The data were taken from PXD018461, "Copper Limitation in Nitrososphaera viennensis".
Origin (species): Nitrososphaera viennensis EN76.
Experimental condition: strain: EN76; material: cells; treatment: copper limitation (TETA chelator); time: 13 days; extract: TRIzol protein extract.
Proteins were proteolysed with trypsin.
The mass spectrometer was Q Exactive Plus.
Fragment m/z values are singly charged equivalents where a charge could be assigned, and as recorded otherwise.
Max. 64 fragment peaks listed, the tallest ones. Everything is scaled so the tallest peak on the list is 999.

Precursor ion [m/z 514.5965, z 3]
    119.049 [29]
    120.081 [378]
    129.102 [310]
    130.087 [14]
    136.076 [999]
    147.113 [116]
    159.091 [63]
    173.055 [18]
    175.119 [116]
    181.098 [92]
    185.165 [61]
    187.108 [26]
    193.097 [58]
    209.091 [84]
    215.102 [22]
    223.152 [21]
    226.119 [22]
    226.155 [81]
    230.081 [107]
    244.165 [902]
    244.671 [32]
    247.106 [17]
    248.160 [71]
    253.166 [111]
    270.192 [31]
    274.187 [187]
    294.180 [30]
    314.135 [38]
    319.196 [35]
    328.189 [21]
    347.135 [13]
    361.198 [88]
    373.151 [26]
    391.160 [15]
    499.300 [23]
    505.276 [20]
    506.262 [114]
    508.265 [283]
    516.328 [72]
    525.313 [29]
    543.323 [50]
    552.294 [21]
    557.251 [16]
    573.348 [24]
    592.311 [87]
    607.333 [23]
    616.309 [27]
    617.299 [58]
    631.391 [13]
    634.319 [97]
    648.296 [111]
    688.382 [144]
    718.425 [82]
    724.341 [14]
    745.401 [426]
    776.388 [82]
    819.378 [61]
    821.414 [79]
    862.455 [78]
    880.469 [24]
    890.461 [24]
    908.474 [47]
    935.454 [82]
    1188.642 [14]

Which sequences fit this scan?
LRFVGDGYQFDPK [99%]

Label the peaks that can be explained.
147.113 y1, 244.165 y2, 506.262 y4, 634.319 y5, 270.192 b2, 516.328 b4, 573.348 b5, 688.382 b6, 745.401 b7, 908.474 b8, 129.102 y1-H2O, 130.087 y1-NH3, 226.155 y2-H2O, 616.309 y5-H2O, 617.299 y5-NH3, 253.166 b2-NH3, 499.300 b4-NH3, 890.461 b8-H2O, 880.469 a8, 173.055 int. GD, 391.160 int. QFD, 120.081 immonium F, 136.076 immonium Y

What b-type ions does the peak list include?
b2, b4, b5, b6, b7 and b8.

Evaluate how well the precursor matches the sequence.
The calculated m/z is 514.5964, so the error is +0.2 ppm.

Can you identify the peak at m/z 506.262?
The peak at m/z 506.262 comes from y4, that is, the last 4 residues (FDPK), charge 1+.